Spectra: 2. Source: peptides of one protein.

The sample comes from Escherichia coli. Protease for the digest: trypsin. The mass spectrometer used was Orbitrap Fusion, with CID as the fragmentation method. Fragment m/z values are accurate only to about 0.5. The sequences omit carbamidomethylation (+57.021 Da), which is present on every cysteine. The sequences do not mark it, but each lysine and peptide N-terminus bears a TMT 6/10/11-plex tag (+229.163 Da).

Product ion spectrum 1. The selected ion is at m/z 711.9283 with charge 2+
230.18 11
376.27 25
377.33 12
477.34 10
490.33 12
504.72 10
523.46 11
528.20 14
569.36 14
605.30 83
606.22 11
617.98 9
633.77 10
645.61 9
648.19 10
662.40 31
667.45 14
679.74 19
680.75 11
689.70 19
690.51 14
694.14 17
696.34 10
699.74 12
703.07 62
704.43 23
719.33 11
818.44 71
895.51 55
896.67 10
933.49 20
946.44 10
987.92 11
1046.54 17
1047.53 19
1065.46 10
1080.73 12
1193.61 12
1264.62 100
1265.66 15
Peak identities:
y1 376.27
y2 477.34
b2 490.33
b3 or y4 605.30
y5 662.40
precursor-H2O 2+ 703.07
b4 704.43
y6 719.33
y7 818.44
y8 933.49
b8 946.44
y9 1046.54
b9 1047.53
Likeliest peptide: FLDVGGGATK (0.99)

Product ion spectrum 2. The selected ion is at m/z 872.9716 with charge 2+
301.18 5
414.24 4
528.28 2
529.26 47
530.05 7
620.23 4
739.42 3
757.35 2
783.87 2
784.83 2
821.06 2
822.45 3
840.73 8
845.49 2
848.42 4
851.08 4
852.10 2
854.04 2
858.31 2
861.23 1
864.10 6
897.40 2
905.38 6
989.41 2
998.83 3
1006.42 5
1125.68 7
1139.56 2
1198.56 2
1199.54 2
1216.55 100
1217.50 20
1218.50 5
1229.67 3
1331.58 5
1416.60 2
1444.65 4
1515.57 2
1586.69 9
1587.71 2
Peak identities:
b1 301.18
b2 414.24
b3 529.26
y5 620.23
b5 739.42
b6-H2O 822.45
y7 848.42
precursor-H2O 2+ 864.10
b7 897.40
y8 905.38
y9-NH3 989.41
y9 1006.42
b9 1125.68
y11-H2O 1198.56
y11-NH3 1199.54
y11 1216.55
y11 13C 1217.50
y12 1331.58
y13 1444.65
Likeliest peptide: ALDPLTGPMPYQGR (0.99)

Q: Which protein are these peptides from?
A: Succinate--CoA ligase [ADP-forming] subunit beta (sucC, P0A838).

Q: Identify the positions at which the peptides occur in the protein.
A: ALDPLTGPMPYQGR (148-161), FLDVGGGATK (286-295).

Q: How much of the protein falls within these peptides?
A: 24 of 388 residues (6%).